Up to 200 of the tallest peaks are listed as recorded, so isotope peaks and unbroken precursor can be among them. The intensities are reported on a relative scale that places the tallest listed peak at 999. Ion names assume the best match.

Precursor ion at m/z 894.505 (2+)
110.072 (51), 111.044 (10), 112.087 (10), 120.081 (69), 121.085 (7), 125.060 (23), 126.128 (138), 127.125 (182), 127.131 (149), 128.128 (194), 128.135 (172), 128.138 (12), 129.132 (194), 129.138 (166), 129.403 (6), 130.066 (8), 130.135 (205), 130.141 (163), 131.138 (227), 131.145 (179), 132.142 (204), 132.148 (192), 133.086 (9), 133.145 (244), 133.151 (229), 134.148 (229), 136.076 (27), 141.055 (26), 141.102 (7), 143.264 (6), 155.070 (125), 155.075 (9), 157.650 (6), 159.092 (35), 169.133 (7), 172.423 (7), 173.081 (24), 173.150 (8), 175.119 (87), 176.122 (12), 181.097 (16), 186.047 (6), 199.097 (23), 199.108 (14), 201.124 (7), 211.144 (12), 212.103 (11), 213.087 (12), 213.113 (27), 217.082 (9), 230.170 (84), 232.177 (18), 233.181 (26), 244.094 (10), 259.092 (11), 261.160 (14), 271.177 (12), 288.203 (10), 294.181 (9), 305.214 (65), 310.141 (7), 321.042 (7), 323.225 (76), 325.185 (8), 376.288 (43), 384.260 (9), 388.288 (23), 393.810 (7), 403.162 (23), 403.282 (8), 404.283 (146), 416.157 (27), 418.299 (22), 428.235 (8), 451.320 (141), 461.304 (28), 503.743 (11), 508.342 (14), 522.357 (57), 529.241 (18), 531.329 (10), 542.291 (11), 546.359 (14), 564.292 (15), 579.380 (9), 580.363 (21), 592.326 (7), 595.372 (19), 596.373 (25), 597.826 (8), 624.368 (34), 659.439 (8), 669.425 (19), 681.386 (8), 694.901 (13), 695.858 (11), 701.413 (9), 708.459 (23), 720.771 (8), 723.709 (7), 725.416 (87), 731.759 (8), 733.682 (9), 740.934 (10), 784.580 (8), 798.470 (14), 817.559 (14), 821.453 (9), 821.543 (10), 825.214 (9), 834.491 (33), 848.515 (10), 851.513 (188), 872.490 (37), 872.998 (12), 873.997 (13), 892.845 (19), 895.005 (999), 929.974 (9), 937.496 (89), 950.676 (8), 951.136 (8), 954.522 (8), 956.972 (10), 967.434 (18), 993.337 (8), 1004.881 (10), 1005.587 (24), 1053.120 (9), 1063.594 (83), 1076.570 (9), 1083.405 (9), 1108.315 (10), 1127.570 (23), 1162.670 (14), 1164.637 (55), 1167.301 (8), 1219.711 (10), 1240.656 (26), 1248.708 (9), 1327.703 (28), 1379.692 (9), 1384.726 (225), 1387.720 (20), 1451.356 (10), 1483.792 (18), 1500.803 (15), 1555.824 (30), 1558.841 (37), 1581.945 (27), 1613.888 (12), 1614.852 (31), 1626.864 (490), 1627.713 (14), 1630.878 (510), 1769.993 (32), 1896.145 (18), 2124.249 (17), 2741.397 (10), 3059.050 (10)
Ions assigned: 175.119 -> y1+ | 288.203 -> y2+ | 851.513 -> y6+ | 1063.594 -> y8+ | 1164.637 -> y9+ | 1327.703 -> y10+ | 1384.726 -> y11+ | 404.283 -> b1+ | 461.304 -> b2+ | 624.368 -> b3+ | 725.416 -> b4+ | 937.496 -> b6+ | 1127.570 -> b7+ | 1240.656 -> b8+ | 1387.720 -> b9+ | 1500.803 -> b10+ | 1613.888 -> b11+ | 271.177 -> y2-NH3+ | 384.260 -> y3-NH3+ | 531.329 -> y4-NH3+ | 834.491 -> y6-NH3+ | 376.288 -> a1+ | 596.373 -> a3+ | 403.162 -> internal PDW[+3.9949] | 112.087 -> immonium R-NH3 | 120.081 -> immonium F | 136.076 -> immonium Y | 159.092 -> immonium W | 305.214 -> intact tag | 126.128 -> reporter | 127.125 -> reporter | 127.131 -> reporter | 128.128 -> reporter | 128.135 -> reporter | 128.138 -> reporter | 129.132 -> reporter | 129.138 -> reporter | 130.135 -> reporter | 130.141 -> reporter | 131.138 -> reporter | 131.145 -> reporter | 132.142 -> reporter | 132.148 -> reporter | 133.145 -> reporter | 133.151 -> reporter | 134.148 -> reporter | 121.085 -> immonium F isotope | 176.122 -> y1+ isotope
Peptide candidates:
1. [+304.2071]-VGYTPDW[+3.9949]IFLLR (probable)
Mods: a TMTpro tag on the N-terminus and oxidation to kynurenine on W7 | Chemical formula: C80[13C]7H131N17[15N]2O21 | Calculated monoisotopic mass: 1786.9942 Da | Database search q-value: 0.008 | Source protein: Clathrin heavy chain (CLTC, A0A9F2Q4A2) | Position in protein: 508-519

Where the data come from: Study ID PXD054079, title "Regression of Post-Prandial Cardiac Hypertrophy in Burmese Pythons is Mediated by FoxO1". Derived from Python bivittatus. The sample: material: heart ventricle tissue; mixed: pooled feeding timepoints (TMT multiplex). Peptides were generated by digestion with trypsin. Acquisition was done on Q Exactive HF-X. Fragment peaks have been charge-reduced to 1+ wherever their charge could be determined.